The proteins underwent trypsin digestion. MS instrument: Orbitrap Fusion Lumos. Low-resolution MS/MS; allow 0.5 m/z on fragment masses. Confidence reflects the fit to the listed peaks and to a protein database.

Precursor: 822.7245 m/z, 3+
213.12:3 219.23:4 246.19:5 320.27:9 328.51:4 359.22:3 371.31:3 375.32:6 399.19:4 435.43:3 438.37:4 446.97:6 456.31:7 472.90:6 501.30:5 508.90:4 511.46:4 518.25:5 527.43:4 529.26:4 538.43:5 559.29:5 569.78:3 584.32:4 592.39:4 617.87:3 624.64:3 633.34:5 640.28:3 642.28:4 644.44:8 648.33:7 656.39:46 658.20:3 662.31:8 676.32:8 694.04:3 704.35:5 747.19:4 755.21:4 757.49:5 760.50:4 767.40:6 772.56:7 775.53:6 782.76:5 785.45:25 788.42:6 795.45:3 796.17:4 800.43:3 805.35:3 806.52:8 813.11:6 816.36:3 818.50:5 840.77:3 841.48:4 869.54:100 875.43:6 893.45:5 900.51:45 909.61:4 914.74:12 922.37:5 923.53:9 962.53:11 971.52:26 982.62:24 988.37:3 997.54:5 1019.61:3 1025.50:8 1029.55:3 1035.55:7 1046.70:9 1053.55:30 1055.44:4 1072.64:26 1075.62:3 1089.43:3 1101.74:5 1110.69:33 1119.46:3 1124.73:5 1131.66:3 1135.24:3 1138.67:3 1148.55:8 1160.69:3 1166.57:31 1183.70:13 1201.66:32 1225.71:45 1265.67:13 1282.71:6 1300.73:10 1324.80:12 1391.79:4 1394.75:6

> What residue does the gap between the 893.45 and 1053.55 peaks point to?
gap=160.10; residue=cysteine (C) with carbamidomethylation; residue mass=160.03

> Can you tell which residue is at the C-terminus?
R (arginine).

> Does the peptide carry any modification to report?
Yes. To report: carbamidomethylation on C9.

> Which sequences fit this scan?
FPQQFGTSC[Carbamidomethyl]LVETADEPAIEAR
Confidence in the match: secure

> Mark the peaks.
ion	m/z
y6	656.39
y8	900.51
y11	1201.66
b10	1166.57
b9	1053.55
y10	1072.64
y9	971.52
y7	785.45
y11-18	1183.70
b11	1265.67
y12	1300.73
b19^2	1046.70
b10-18	1148.55
b7	806.52
b5	648.33
b7-18	788.42
b8-18	875.43
y3	375.32
b12	1394.75
b4	501.30
y2	246.19
b8	893.45
y5	559.29
b11^2	633.34
b15^2	841.48

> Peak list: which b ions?
b4, b5, b7, b8, b9, b10, b11, b12, b15 and b19.

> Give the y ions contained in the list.
y2, y3, y5, y6, y7, y8, y9, y10, y11 and y12.